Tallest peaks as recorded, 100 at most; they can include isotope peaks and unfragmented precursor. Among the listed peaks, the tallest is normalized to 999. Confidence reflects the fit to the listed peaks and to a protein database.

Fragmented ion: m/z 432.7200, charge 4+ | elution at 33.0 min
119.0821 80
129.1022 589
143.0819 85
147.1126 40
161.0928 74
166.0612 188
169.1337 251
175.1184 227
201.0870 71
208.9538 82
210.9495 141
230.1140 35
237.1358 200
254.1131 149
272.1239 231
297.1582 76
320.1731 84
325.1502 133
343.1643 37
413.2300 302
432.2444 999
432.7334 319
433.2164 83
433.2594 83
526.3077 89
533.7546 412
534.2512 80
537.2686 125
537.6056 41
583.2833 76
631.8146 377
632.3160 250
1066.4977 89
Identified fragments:
175.1184  y1
230.1140  b2
413.2300  y3
526.3077  y4
533.7546  y9++
534.2512  y9++ isotope
583.2833  y10++
631.8146  y11++
632.3160  y11++ isotope
1066.4977  y9
Peptide matches: {"TQVHPVSSNDHIHTR": 0.99}
Intensity explained: 32% | Cleavages seen: 7 of 14 | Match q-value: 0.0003 | Protein match: Deoxyguanosinetriphosphate triphosphohydrolase-like protein (dgt, Q88L33) | Location: 47-61 | Organism: Pseudomonas putida | Observed mass: 1726.851 Da | Order taken from the database: T1-Q2, V3-H4, S7-H11, H13-T14

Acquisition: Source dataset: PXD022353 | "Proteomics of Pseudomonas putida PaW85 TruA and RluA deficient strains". Sampled organism(s): Pseudomonas putida KT2440. The sample: strain: PaW85 (KT2440 isogenic); material: whole cells; genotype: rluA deletion; medium: M9 glucose + casamino acids; time: mid-log phase. Digest: trypsin. Acquisition instrument: LTQ Orbitrap XL.